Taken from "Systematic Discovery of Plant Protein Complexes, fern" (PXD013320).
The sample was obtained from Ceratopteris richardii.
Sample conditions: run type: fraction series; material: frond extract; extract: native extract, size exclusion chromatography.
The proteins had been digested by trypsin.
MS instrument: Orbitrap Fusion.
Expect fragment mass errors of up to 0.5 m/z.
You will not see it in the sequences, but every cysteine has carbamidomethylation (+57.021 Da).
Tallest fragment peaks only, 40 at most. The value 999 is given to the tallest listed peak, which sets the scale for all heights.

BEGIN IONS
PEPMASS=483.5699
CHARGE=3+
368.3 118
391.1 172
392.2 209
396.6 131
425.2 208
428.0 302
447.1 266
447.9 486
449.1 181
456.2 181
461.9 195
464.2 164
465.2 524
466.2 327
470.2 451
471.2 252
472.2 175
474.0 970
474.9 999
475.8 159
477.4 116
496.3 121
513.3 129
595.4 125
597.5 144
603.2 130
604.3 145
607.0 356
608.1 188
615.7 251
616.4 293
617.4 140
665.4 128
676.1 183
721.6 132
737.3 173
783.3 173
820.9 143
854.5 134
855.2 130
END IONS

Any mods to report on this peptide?
Yes, the peptide bears oxidation on M2.

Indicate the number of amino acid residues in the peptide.
It has 13 residues.

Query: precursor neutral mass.
The m/z less the proton mass (1.00728), all multiplied by 3, is 1447.688 Da.

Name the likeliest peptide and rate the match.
{"AM[+15.9949]QAHLDALGYSR": "fairly confident, 90%"}

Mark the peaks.
425.2 y3
595.4 y5
391.1 y7++
447.9 y8++
783.3 b7
392.2 b7++
854.5 b8
428.0 b8++

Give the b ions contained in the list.
b7 and b8.

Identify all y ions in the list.
y3, y5, y7 and y8.

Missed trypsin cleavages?
It has none.